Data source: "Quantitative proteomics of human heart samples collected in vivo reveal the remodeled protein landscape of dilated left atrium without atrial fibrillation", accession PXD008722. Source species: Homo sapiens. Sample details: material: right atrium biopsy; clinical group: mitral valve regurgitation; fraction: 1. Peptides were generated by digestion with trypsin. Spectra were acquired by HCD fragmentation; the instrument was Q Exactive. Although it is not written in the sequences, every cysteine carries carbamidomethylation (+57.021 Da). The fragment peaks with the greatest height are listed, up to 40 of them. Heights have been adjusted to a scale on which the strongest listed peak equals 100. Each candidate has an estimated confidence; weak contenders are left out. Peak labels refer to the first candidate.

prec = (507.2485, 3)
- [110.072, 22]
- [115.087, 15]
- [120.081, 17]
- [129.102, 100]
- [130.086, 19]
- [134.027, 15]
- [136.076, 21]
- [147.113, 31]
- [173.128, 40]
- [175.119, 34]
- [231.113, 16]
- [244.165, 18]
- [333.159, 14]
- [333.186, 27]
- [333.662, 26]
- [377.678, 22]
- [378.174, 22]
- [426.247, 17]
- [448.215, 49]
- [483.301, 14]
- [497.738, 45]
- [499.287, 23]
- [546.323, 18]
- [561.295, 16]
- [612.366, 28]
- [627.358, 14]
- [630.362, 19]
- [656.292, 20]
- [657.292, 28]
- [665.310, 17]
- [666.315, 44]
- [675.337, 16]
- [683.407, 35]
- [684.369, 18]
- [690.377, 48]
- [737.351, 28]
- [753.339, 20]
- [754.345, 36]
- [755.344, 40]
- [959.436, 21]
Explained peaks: 175.12 = y1 +R | 333.19 = y3 +SA | 448.22 = y4 +D | 561.30 = y5 +L | 483.30 = b4 | 627.36 = b6 +GS | 684.37 = b7 +G | 959.44 = b9 +CN(+0.98)
Putative peptide: NRVIGSGCN(+0.98)LDSAR (prob. 85%); else N(+0.98)RVIGSGCNLDSAR (prob. 5%)
Too few site-determining ions to place the modification firmly.
Mods: deamidation on N9
Precursor error: +1.8 ppm
Explained intensity: 18%
Bonds covered: 7 of 13
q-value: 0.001
Observed mass: 1518.724 Da